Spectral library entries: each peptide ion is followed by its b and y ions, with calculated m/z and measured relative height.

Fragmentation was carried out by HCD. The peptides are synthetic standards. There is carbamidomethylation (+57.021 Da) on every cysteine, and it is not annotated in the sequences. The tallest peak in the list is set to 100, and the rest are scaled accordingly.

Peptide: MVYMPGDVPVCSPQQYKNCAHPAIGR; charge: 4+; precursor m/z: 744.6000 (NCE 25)
175.119 1 y1+
231.116 26 b2+
232.140 1 y2+
257.161 1 y5++
325.690 1 y6++
345.224 1 y3+
394.180 57 b3+
441.224 1 y8++
498.246 2 y9++
513.314 6 y5+
525.220 5 b4+
547.276 2 y14+++
562.293 1 y10++
576.286 1 y15+++
622.273 1 b5+
629.630 1 y16+++
643.825 1 y11++
650.373 1 y6+
662.653 1 y17+++
695.004 23 y18+++
707.854 1 y12++
721.410 1 y7+
728.026 4 y19+++
766.369 1 y20+++
785.376 3 y21+++
817.727 100 y22+++
820.410 4 y14++
861.407 9 y23+++
863.926 3 y15++
881.441 1 y8+
893.390 1 b8+
915.761 1 y24+++
943.941 4 y16++
993.475 2 y17++
995.484 1 y9+
1042.002 32 y18++
1091.536 2 y19++
1149.049 1 y20++
1177.560 1 y21++
1226.086 3 y22++
1286.642 1 y11+

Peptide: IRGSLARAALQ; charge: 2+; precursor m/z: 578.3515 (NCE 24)
147.076 52 y1+
260.160 20 y2+
270.192 37 b2+
377.738 24 b7++
505.317 100 b10++
521.809 14 y10++
886.510 66 y9+

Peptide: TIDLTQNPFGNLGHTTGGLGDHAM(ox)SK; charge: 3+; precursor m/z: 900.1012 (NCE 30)
147.113 10 y1+
215.139 34 b2+
330.166 100 b3+
443.250 8 b4+
452.217 10 y4+
589.276 28 y5+
761.325 7 y7+
834.892 10 y17++
956.952 98 y19++
1013.974 27 y20++
1089.499 10 y11+
1128.527 32 y22++
1190.547 13 y12+
1242.582 24 y24++

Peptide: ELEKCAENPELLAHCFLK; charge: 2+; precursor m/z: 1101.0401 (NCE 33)
147.113 21 y1+
243.134 28 b2+
372.177 11 b3+
407.265 8 y3+
567.296 45 y4+
660.302 24 b5+
704.355 60 y5+
775.392 44 y6+
860.382 17 b7+
888.476 24 y7+
915.456 21 y15++
974.425 21 b8+
1001.560 20 y8+
1036.519 21 y17++
1130.603 7 y9+
1227.655 100 y10+
1341.698 34 y11+
1470.741 19 y12+
1541.778 30 y13+
1701.809 36 y14+

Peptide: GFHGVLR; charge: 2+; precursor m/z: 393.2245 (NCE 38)
175.119 32 y1+
205.097 1 b2+
288.203 7 y2+
291.180 48 y5++
342.156 4 b3+
364.714 1 y6++
387.271 9 y3+
399.178 3 b4+
444.293 100 y4+
498.246 1 b5+
581.352 19 y5+

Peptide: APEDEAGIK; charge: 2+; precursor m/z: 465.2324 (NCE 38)
147.113 52 y1+
169.097 22 b2+
260.197 12 y2+
298.140 3 b3+
317.218 25 y3+
388.255 33 y4+
413.167 2 b4+
429.714 98 y8++
517.298 24 y5+
542.209 6 b5+
632.325 58 y6+
761.368 100 y7+
858.420 15 y8+